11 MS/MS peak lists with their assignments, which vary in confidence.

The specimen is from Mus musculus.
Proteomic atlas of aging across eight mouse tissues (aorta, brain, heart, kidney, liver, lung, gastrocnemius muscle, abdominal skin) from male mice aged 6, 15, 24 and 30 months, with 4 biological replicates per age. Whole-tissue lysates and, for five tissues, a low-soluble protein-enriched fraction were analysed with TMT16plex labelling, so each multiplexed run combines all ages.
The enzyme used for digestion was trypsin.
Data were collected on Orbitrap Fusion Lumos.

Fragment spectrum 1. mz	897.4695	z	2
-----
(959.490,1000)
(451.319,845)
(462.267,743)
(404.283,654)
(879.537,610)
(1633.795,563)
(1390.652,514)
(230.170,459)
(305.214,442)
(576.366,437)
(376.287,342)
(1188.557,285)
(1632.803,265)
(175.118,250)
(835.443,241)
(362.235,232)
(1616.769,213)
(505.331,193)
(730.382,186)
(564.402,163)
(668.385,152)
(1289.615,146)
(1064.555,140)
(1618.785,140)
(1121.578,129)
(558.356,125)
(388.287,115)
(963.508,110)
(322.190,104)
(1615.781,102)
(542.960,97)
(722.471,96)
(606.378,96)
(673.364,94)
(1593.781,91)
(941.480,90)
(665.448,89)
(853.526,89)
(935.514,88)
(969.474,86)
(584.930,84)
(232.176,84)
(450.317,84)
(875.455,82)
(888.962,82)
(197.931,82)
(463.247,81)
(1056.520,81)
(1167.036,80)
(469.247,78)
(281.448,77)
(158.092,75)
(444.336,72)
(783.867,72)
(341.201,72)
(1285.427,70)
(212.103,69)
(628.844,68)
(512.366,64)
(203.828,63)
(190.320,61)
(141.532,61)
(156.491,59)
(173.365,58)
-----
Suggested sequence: [+304.2071]-VTTGGN[+0.9840]QTGPNSSIR [99%]
Mods: a TMTpro tag on the N-terminus and deamidation on N6
Chemical formula: C67[13C]7H125N21[15N]2O28
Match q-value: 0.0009
Protein: Mitochondrial antiviral-signaling protein (Mavs, Q8VCF0)
Precursor neutral mass: 1792.924 Da
Matched peaks: 158.09 -> y1-NH3+, 175.12 -> y1+, 212.10 -> internal PN, 305.21 -> whole tag, 376.29 -> a1+, 404.28 -> b1+, 462.27 -> y4+, 505.33 -> b2+, 606.38 -> b3+, 673.36 -> y6+, 730.38 -> y7+, 835.44 -> b6+, 888.96 -> precursor-NH3++, 935.51 -> a7+, 941.48 -> y9-H2O+, 959.49 -> y9+, 963.51 -> b7+, 1064.56 -> b8+, 1121.58 -> b9+, 1188.56 -> y12+, 1289.62 -> y13+, 1390.65 -> y14+

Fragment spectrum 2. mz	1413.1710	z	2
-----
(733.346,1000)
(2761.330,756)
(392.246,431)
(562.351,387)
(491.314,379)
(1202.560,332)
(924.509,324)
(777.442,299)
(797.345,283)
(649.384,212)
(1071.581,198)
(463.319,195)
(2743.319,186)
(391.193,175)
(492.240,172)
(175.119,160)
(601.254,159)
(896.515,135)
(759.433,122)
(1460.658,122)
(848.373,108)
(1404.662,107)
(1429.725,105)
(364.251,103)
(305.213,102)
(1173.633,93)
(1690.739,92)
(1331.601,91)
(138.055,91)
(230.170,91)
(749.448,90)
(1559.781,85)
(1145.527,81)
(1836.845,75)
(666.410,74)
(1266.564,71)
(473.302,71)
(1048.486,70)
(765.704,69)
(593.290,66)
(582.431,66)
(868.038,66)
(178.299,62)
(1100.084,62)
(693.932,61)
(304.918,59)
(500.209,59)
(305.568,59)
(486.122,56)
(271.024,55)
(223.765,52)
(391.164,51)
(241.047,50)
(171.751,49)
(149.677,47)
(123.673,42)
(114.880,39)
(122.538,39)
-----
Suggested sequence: [+304.2071]-SVASQFFTQEEGPSIDGM[+15.9949]TTSER via the M+1 peak [99%]
Mods: a TMTpro tag on the N-terminus and oxidation on M18
Chemical formula: C113[13C]7H187N29[15N]2O45S
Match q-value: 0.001
Protein: Symplekin (Sympk, Q80X82)
Precursor neutral mass: 2824.327 Da (M+1 peak)
Matched peaks: 175.12 -> y1+, 305.21 -> whole tag, 364.25 -> a1+, 391.19 -> y3+, 392.25 -> b1+, 463.32 -> a2+, 473.30 -> b2-H2O+, 491.31 -> b2+, 492.24 -> y4+, 562.35 -> b3+, 593.29 -> y5+, 649.38 -> b4+, 733.35 -> y7-CH4SO+, 749.45 -> a5+, 759.43 -> b5-H2O+, 777.44 -> b5+, 797.35 -> y7+, 848.37 -> y8-CH4SO+, 896.52 -> a6+, 924.51 -> b6+, 1048.49 -> y10-CH4SO+, 1071.58 -> b7+, 1202.56 -> y12-CH4SO+, 1266.56 -> y12+, 1331.60 -> y13-CH4SO+, 1429.73 -> b10+, 1460.66 -> y14-CH4SO+

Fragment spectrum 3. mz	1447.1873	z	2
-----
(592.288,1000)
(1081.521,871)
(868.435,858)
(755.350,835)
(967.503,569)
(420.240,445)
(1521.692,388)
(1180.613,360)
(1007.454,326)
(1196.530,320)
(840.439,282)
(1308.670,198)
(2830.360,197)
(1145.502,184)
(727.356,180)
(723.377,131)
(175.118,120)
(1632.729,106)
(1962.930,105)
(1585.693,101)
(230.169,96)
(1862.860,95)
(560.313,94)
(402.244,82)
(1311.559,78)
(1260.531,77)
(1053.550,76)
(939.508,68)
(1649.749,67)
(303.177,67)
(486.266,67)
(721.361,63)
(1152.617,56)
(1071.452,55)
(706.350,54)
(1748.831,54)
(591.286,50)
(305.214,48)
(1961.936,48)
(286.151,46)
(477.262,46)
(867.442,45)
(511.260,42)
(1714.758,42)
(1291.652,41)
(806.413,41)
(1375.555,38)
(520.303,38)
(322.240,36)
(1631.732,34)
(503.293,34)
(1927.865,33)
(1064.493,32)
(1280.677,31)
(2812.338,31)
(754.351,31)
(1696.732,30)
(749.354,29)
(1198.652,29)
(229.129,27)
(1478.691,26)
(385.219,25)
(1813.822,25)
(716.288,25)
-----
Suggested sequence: [+304.2071]-DGDYIVNVQPIDDGW[+31.9898]M[+15.9949]YGTVQR [90%]
Mods: a TMTpro tag on the N-terminus, dioxidation on W15 and oxidation on M16
Chemical formula: C120[13C]7H190N30[15N]2O43S
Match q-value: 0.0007
Protein: LIM zinc-binding domain-containing Nebulette (Nebl, Q9DC07)
Precursor neutral mass: 2892.360 Da
Matched peaks: 175.12 -> y1+, 286.15 -> y2-NH3+, 303.18 -> y2+, 305.21 -> whole tag, 385.22 -> y3-NH3+, 402.24 -> y3+, 420.24 -> b1+, 477.26 -> b2+, 486.27 -> y4-NH3+, 503.29 -> y4+, 560.31 -> y5+, 592.29 -> b3+, 706.35 -> y6-NH3+, 716.29 -> internal PIDDGW[+31.9898], 723.38 -> y6+, 727.36 -> a4+, 755.35 -> b4+, 806.41 -> y7-CH4SO+, 840.44 -> a5+, 868.44 -> b5+, 939.51 -> a6+, 967.50 -> b6+, 1071.45 -> y8-NH3+, 1145.50 -> y9+, 1152.62 -> a8+, 1180.61 -> b8+, 1196.53 -> y10-CH4SO+, 1260.53 -> y10+, 1280.68 -> a9+, 1291.65 -> b9-NH3+, 1308.67 -> b9+, 1311.56 -> y11-CH4SO+, 1375.56 -> y11+, 1521.69 -> y13-CH4SO+, 1585.69 -> y13+, 1649.75 -> y14-CH4SO+, 1696.73 -> y14-NH3+, 1862.86 -> y16-CH4SO+, 1961.94 -> y17-CH4SO+, 1962.93 -> y17-CH4SO+ M+1

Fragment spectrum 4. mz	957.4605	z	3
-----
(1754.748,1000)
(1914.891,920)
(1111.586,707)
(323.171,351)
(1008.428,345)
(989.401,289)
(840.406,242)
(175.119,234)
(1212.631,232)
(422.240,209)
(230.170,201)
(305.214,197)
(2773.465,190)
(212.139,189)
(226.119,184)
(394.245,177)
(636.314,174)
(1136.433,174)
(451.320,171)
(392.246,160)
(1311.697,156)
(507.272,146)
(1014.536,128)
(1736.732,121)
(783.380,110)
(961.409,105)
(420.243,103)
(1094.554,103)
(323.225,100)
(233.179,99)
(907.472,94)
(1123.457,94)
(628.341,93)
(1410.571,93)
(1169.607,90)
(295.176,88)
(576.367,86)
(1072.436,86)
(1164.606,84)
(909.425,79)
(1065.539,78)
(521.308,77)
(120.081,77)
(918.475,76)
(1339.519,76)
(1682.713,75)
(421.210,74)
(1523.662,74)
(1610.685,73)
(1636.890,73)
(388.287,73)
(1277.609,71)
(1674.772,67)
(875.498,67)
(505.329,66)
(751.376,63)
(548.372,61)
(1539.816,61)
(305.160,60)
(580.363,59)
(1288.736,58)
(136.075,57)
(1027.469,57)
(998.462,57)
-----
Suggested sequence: [+304.2071]-SDEFGC[+45.9877]M[+15.9949]PPQVVTPPQQSIQASR via the M+2 peak [85%]; or something unlisted [15%]
Protein: Basement membrane-specific heparan sulfate proteoglycan core protein (Hspg2, Q05793)
Precursor neutral mass: 2869.360 Da (M+2 peak)
Matched peaks: 120.08 -> immonium F, 175.12 -> y1+, 305.21 -> whole tag, 323.17 -> internal PPQ, 392.25 -> b1+, 422.24 -> internal PPQV, 507.27 -> b2+, 521.31 -> internal PPQVV, 636.31 -> b3+, 783.38 -> b4+, 840.41 -> b5+, 961.41 -> a6+, 989.40 -> b6+, 1014.54 -> y9+, 1072.44 -> b7-CH4SO+, 1094.55 -> y10-NH3+, 1111.59 -> y10+, 1136.43 -> b7+, 1212.63 -> y11+, 1311.70 -> y12+

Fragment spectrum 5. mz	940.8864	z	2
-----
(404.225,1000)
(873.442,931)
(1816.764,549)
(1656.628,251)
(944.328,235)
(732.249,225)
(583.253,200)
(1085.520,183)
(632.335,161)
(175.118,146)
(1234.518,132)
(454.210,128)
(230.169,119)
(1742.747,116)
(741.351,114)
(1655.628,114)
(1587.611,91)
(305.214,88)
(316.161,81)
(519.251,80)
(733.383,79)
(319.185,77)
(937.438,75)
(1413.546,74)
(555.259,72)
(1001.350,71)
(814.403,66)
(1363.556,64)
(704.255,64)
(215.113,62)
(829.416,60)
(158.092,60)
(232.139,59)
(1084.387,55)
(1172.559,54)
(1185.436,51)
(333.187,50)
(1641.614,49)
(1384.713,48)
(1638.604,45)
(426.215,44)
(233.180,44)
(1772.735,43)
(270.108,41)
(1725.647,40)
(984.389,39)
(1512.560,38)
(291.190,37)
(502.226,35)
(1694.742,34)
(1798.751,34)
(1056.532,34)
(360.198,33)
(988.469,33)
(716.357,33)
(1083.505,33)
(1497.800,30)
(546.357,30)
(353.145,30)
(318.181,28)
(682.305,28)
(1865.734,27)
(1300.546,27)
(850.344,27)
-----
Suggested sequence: [+304.2071]-C[+45.9877]EC[+45.9877]PN[+0.9840]GM[+15.9949]TLDATGR [90%]
Protein: Fibrillin-1 (Fbn1, Q61554)
Precursor neutral mass: 1879.758 Da
Matched peaks: 158.09 -> y1-NH3+, 175.12 -> y1+, 215.11 -> y2-NH3+, 232.14 -> y2+, 270.11 -> internal PN[+0.9840]G, 305.21 -> whole tag, 316.16 -> y3-NH3+, 333.19 -> y3+, 404.23 -> y4+, 426.22 -> a1+, 454.21 -> b1+, 502.23 -> y5-NH3+, 519.25 -> y5+, 555.26 -> a2+, 583.25 -> b2+, 632.34 -> y6+, 704.26 -> a3+, 716.36 -> y7-NH3+, 732.25 -> b3+, 733.38 -> y7+, 873.44 -> y9-CH4SO+, 937.44 -> y9+, 944.33 -> b5+, 988.47 -> y10-CH4SO+, 1001.35 -> b6+, 1084.39 -> b7-CH4SO+, 1085.52 -> y11-CH4SO+, 1185.44 -> b8-CH4SO+, 1234.52 -> y12-CH4SO+, 1363.56 -> y13-CH4SO+, 1413.55 -> b10-CH4SO+

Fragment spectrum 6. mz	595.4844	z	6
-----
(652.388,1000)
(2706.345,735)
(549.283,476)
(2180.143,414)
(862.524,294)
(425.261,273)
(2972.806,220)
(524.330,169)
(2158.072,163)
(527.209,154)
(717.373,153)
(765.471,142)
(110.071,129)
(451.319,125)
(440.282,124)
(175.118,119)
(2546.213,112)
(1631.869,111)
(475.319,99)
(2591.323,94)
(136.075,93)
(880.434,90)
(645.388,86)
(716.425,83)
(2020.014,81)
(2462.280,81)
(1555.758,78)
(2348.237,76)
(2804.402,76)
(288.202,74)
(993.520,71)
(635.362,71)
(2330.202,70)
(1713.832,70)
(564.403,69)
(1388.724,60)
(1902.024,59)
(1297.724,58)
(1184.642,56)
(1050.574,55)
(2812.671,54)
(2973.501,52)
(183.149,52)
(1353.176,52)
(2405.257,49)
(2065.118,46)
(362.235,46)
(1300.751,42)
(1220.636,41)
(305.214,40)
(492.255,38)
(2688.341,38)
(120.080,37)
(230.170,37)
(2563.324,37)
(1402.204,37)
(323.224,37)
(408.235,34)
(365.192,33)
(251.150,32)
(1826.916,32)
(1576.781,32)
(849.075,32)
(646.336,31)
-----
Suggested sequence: [+304.2071]-HGDIFGRERIAELLGMDLASLEITAHNER [35%]; or something unlisted [65%]
Precursor neutral mass: 3566.863 Da
Matched peaks: 110.07 -> immonium H, 120.08 -> immonium F, 175.12 -> y1+, 305.21 -> whole tag, 1050.57 -> b16++

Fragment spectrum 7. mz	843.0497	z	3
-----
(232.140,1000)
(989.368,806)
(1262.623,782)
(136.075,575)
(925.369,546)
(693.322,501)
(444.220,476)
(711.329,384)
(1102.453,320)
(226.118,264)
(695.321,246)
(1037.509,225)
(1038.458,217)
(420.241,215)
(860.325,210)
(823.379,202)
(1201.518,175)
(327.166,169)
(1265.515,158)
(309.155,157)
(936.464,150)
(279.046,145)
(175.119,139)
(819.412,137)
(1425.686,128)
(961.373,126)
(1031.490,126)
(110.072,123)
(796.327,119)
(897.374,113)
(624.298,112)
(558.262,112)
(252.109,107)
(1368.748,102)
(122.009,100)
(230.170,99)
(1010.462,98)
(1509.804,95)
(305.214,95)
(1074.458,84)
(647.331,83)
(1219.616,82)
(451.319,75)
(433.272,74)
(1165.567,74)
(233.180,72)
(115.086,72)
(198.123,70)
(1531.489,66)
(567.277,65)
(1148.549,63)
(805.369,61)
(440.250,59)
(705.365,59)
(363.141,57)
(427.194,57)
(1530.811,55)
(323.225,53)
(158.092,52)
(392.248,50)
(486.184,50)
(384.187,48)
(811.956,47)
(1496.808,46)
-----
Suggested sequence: [+304.2071]-DM[+15.9949]GSC[+45.9877]EIYPQTIQHNPN[+0.9840]GR [90%]
Protein: Coatomer subunit beta' (Copb2, O55029)
Precursor neutral mass: 2526.127 Da
Matched peaks: 110.07 -> immonium H, 136.08 -> immonium Y, 158.09 -> y1-NH3+, 175.12 -> y1+, 198.12 -> internal PQ-CO, 226.12 -> internal PQ, 232.14 -> y2+, 252.11 -> internal HN, 279.05 -> internal C[+45.9877]E, 305.21 -> whole tag, 309.16 -> internal PQT-H2O, 327.17 -> internal PQT, 392.25 -> a1+, 420.24 -> b1+, 427.19 -> y4-NH3+, 440.25 -> internal PQTI, 444.22 -> y4+, 558.26 -> y5+, 567.28 -> b2+, 624.30 -> b3+, 647.33 -> b4-CH4SO+, 693.32 -> b4-H2O+, 695.32 -> y6+, 705.37 -> internal PQTIQH, 711.33 -> b4+, 796.33 -> b5-CH4SO+, 823.38 -> y7+, 860.33 -> b5+, 925.37 -> b6-CH4SO+, 936.46 -> y8+, 961.37 -> a6+, 989.37 -> b6+, 1037.51 -> y9+, 1038.46 -> b7-CH4SO+, 1074.46 -> a7+, 1102.45 -> b7+, 1148.55 -> y10-NH3+, 1165.57 -> y10+, 1201.52 -> b8-CH4SO+, 1262.62 -> y11+, 1265.52 -> b8+, 1425.69 -> y12+

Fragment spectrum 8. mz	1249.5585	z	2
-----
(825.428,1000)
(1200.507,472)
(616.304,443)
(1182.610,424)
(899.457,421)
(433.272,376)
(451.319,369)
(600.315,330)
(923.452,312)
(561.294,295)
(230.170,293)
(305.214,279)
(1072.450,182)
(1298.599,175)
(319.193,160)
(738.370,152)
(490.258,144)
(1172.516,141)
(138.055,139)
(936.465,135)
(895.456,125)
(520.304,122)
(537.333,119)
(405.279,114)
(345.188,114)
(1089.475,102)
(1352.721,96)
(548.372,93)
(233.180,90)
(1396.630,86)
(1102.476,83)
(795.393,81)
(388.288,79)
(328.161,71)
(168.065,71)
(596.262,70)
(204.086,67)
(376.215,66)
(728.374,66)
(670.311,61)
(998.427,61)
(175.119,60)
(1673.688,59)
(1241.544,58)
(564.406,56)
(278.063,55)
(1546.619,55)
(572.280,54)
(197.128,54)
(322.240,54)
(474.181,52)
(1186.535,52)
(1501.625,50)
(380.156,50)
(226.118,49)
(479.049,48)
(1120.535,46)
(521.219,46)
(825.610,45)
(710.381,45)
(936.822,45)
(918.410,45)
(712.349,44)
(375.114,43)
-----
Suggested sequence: [+304.2071]-QSW[+31.9898]GQC[+45.9877]QPVC[+45.9877]QPQC[+45.9877]K[+304.2071] [40%]; or something unlisted [60%]
Precursor neutral mass: 2497.102 Da
Matched peaks: 197.13 -> internal PV, 226.12 -> internal QP, 278.06 -> internal QC[+45.9877], 305.21 -> whole tag, 375.11 -> internal C[+45.9877]QP, 405.28 -> a1+, 433.27 -> b1+, 451.32 -> y1+, 474.18 -> internal C[+45.9877]QPV, 520.30 -> b2+, 600.32 -> y2+, 710.38 -> a3+, 728.37 -> y3+, 738.37 -> b3+, 795.39 -> b4+, 825.43 -> y4+, 895.46 -> a5+, 923.45 -> b5+, 936.47 -> y5-NH3+, 1072.45 -> b6+, 1102.48 -> y6+, 1172.52 -> a7+, 1200.51 -> b7+, 1298.60 -> y8+, 1396.63 -> b9+, 1673.69 -> b11+

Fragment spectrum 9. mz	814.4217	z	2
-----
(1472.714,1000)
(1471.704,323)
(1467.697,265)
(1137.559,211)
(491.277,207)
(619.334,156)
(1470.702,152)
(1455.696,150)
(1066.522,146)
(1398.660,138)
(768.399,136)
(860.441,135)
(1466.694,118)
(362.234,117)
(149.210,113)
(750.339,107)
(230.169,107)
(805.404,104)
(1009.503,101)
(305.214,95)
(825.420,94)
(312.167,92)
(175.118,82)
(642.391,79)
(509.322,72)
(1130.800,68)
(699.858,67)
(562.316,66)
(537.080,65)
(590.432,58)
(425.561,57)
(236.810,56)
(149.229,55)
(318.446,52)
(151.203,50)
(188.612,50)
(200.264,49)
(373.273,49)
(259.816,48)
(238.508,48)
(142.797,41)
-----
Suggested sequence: [+304.2071]-GEAGPSGPP[+15.9949]GPTGAR [65%]; or something unlisted [35%]
Precursor neutral mass: 1626.829 Da
Matched peaks: 175.12 -> y1+, 305.21 -> whole tag, 362.23 -> b1+, 491.28 -> b2+, 562.32 -> b3+, 619.33 -> b4+, 768.40 -> y8+, 825.42 -> y9+, 860.44 -> b7+, 1009.50 -> y11+, 1066.52 -> y12+, 1137.56 -> y13+

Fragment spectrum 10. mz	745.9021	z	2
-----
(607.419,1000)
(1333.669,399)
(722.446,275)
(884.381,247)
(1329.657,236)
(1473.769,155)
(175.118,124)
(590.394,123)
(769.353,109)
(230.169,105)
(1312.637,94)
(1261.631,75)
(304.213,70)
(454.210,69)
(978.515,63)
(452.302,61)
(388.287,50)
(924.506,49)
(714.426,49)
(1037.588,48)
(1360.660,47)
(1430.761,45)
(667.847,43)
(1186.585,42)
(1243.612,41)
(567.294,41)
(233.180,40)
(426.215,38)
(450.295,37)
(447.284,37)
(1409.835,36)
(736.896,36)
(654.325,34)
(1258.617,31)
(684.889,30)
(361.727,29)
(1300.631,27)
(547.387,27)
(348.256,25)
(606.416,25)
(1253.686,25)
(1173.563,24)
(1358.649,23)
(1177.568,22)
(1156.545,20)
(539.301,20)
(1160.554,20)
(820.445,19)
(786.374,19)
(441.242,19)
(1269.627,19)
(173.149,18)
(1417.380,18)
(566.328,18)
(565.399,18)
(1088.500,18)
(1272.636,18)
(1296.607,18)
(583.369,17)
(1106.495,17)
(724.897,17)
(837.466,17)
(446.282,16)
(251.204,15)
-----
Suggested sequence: [+304.2071]-C[+45.9877]LSDDK[+304.2071]R [90%]
Protein: Cofilin-2 (Cfl2, P45591)
Precursor neutral mass: 1489.790 Da
Matched peaks: 175.12 -> y1+, 426.22 -> a1+, 454.21 -> b1+, 539.30 -> a2+, 567.29 -> b2+, 590.39 -> y2-NH3+, 607.42 -> y2+, 654.33 -> b3+, 722.45 -> y3+, 736.90 -> precursor-H2O++, 769.35 -> b4+, 820.45 -> y4-NH3+, 837.47 -> y4+, 884.38 -> b5+, 924.51 -> y5+, 1037.59 -> y6+

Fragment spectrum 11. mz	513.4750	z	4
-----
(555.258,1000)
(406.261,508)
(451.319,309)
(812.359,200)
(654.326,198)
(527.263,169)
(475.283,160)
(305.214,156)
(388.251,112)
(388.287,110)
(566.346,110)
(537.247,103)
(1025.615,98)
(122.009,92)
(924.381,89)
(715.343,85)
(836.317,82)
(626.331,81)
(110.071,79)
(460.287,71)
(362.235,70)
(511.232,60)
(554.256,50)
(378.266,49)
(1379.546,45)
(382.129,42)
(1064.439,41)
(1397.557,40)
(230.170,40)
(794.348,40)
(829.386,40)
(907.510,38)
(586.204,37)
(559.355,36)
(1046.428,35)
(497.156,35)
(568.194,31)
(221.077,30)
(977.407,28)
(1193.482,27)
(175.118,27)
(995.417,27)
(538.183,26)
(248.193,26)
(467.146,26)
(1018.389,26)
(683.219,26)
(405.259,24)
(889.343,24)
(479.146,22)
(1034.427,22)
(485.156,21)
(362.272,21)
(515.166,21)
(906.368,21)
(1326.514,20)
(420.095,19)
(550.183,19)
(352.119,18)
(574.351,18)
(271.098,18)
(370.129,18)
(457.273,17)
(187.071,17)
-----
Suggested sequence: no peptide assigned
Precursor neutral mass: 2049.871 Da